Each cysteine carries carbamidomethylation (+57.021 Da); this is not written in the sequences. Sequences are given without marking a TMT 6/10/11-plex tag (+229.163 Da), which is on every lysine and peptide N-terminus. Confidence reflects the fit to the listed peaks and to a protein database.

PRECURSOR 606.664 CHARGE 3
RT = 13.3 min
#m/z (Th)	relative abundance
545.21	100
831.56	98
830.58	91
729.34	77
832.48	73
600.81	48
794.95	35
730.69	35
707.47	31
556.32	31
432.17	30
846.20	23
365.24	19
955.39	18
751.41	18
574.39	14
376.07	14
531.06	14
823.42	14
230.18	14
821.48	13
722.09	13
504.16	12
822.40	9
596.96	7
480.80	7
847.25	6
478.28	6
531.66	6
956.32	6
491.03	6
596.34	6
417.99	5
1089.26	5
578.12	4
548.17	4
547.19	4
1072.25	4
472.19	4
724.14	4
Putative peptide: SSSSERPEPQQK [99%]
Monoisotopic mass: 1816.9685 Da; Explained intensity: 52%; Backbone bonds with an ion: 9 of 11; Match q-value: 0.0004; Measured neutral mass: 1816.970 Da
Identified fragments: y4++ or y7-H2O+++ at 365.24, y1 or a2 at 376.07, b6++ at 432.17, y6++ at 478.28, b7++ at 480.80, b3 at 491.03, y2 at 504.16, b8++ at 545.21, y7-H2O++ at 547.19, y7++ at 556.32, b4 at 578.12, p-H2O+++ at 600.81, y10++ or b5 at 707.47, b11++ at 722.09, y4 at 729.34, y11++ at 751.41, b6-NH3 at 846.20, b6-NH3 iso1 at 847.25, y6 at 955.39, y6 iso1 at 956.32, b8 at 1089.26

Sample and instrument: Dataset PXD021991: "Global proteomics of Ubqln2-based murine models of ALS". The study covers Homo sapiens and Mus musculus. Digestion was done with trypsin. The fragmentation method was CID. MS2 resolution: low (0.5 m/z tolerance).